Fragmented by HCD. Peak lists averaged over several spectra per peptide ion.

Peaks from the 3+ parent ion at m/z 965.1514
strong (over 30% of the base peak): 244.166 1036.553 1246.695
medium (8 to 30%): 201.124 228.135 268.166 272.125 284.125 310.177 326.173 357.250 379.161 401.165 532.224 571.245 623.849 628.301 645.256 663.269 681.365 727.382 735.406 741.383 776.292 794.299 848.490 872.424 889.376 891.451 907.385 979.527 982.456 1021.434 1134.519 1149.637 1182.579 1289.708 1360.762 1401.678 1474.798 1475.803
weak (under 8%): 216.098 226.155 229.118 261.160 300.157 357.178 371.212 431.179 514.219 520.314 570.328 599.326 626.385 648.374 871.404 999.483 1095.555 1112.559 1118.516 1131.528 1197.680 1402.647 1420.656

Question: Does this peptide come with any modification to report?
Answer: Yes - deamidation on N1.

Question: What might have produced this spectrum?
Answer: N(+0.98)SVETMMVNLEGVEIPLGMISQYLPK - 99%

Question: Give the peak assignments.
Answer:
  201.124 internal IS
  216.098 internal SQ
  226.155 y2-H2O
  228.135 internal NL
  229.118 internal VE
  244.166 y2
  268.166 internal PLG
  284.125 b3-H2O
  300.157 internal LEG
  357.178 internal NLE
  357.250 y3
  379.161 internal SQY
  431.179 b4
  514.219 b5-H2O
  520.314 y4
  532.224 b5
  599.326 internal PLGMIS
  623.849 y11²⁺
  645.256 b6-H2O
  648.374 y5
  663.269 b6
  735.406 y6
  776.292 b7-H2O
  848.490 y7
  979.527 y8
  1036.553 y9
  1149.637 y10
  1246.695 y11

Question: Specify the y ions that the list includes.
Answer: y2, y3, y4, y5, y6, y7, y8, y9, y10 and y11.

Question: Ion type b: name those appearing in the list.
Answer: b4, b5 and b6.

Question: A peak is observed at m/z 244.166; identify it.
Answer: The m/z 244.166 peak is y2, meaning the last 2 residues (PK), charge 1+.